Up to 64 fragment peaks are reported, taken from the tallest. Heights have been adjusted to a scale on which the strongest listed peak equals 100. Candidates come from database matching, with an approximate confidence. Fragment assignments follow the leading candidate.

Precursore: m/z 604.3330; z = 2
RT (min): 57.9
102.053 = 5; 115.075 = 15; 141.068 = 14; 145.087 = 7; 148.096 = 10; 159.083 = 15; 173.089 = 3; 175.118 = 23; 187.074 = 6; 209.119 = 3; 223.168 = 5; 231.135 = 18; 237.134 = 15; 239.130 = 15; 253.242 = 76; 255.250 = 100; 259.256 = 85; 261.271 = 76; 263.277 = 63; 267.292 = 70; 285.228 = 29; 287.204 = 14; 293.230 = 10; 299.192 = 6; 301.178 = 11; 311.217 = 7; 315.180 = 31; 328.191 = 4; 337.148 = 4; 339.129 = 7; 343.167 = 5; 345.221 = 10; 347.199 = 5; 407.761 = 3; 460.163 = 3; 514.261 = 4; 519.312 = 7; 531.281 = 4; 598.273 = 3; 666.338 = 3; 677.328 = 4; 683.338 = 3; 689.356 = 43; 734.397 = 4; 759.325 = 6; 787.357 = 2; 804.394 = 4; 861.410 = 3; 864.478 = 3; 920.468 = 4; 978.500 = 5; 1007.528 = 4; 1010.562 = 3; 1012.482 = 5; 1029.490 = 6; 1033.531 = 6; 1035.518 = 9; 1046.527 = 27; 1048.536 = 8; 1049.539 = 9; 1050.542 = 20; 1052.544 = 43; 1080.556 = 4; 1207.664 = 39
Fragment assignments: y7 689.356; y1 175.118; y3 345.221; b2 519.312; b8 1033.531; E immonium 102.053; y5 531.281; y8 804.394; b5 734.397; y5-NH3 514.261; b7 920.468; y8-NH3 787.357
Peptide: [TMTpro]-VDGTGEGLR [0.85]
PTMs: a TMTpro tag on the N-terminus
Precursor error: -1.2 ppm
Explained intensity: 11%
Cleavages seen: 7 of 8
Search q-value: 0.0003
Specificity: one end was not made by the enzyme
Order taken from the database: G3-T4

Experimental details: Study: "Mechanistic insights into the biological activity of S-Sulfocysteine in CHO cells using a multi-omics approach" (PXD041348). Species sampled: Cricetulus griseus. The sample: run type: fraction series; strain: CHO-K1 GS; material: cells; extract: tryptic peptides, high pH reversed-phase fraction; fraction: fraction 1. For digestion, trypsin was used. The instrument was timsTOF Pro.